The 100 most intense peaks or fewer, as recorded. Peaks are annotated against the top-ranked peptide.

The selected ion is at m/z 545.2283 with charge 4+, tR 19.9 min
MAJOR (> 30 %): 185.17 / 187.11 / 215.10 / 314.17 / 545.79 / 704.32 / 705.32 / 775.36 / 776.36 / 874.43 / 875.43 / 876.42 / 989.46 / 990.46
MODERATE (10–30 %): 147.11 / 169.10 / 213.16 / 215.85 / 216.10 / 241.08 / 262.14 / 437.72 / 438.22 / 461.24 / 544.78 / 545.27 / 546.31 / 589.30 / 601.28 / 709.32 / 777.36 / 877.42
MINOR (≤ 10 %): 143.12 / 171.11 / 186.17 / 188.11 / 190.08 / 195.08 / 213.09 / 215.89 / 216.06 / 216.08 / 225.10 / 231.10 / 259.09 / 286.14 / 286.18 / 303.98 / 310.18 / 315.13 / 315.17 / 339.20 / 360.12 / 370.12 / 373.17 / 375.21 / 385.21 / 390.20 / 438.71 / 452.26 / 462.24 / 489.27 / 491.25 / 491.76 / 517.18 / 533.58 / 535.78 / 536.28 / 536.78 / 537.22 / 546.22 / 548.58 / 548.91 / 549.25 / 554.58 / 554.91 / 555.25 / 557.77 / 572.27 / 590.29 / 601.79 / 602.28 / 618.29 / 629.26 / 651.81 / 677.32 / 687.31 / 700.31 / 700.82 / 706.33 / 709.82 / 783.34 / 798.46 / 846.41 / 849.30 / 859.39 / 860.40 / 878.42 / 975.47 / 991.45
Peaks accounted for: 147.11: y1, 231.10: a2, 241.08: b2-H2O, 259.09: b2, 310.18: y2, 370.12: b3-H2O, 517.18: b4, 554.58: y14^3, 554.91: y14^3 iso1, 555.25: y14^3 iso2, 557.77: y9^2, 601.28: y10^2, 601.79: y10^2 iso1, 651.81: y11^2, 677.32: y5, 700.31: y12-H2O^2, 700.82: y12-NH3^2, 709.32: y12^2
Ranked matches:
- EEEEPM(ox)DTSSVNHTEHYK 90%
Modified residues: oxidation on M6
Formula: C89H132N24O38S
Share of listed intensity explained: 11%
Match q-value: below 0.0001
Taxon: Bos taurus
Observed mass: 2176.884 Da
Order taken from the database: P5-M6, S10-H13, T14-H16

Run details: The material is from Bos taurus. Experimental condition: material: testes parenchyma. The protease here was trypsin. Mass spectrometer Q Exactive, fragmentation HCD.